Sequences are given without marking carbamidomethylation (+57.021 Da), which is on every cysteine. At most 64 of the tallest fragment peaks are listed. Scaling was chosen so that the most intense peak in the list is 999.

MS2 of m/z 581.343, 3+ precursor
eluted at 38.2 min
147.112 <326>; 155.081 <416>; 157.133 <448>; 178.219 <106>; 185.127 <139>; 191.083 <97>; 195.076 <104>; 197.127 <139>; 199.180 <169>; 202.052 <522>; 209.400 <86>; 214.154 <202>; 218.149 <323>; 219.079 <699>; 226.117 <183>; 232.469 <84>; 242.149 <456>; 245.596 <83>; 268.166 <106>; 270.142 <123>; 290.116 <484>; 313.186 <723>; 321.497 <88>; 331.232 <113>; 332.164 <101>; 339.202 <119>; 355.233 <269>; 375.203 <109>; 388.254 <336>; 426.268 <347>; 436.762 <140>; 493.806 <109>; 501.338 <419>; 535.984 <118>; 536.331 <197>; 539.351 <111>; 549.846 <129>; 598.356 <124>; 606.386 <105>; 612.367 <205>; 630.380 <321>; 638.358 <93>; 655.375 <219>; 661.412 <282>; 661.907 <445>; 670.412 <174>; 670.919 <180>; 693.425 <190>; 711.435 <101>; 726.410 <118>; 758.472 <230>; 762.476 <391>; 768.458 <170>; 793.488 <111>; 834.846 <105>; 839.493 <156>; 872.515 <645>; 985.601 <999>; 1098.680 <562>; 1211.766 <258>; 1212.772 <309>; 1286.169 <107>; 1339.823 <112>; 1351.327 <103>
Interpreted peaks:
  147.11 y1 +K
  218.15 y2 +A
  331.23 y3 +L
  388.25 y4 +G
  501.34 y5 +L
  630.38 y6 +E
  758.47 y7 +K
  872.52 y8 +N
  436.76 y8++
  985.60 y9 +I
  1098.68 y10 +I
  549.85 y10++
  1211.77 y11 +L
  606.39 y11++
  1339.82 y12 +Q
  670.41 y12++
  762.48 y14++ +AI
  219.08 b2 +AM(ox)
  290.12 b3 +A
  612.37 y6-H2O
  661.41 y12-H2O++
  661.91 y12-NH3++
  155.08 b2-CH4SO
  226.12 b3-CH4SO
  339.20 b4-CH4SO
  693.43 b7-CH4SO
  191.08 a2
  157.13 AI-CO internal
  185.13 AI internal
  214.15 IQ-CO internal
  242.15 IQ internal
  313.19 AIQ internal
  332.16 M(ox)AI internal
  355.23 IQL internal
  426.27 AIQL internal
  670.92 y12++ isotope
  1212.77 y11 isotope
Best match: AM(ox)AIQLIINKELGLAK
Assignment confidence: near certain, 99%
Mods: oxidation on M2; Molecular formula: C78H140N20O22S; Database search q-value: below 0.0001; Protein: Fused isobutyryl-CoA mutase (icmF, A5FHG1); Residues: 971-986; Organism: Flavobacterium johnsoniae; Measured neutral mass: 1741.007 Da; Residues whose order the peaks leave open: A1-M2

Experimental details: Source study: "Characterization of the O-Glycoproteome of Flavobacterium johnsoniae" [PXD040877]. Species of origin: Flavobacterium johnsoniae UW101. The digest was prepared with trypsin. The spectra were recorded on Orbitrap Fusion Lumos.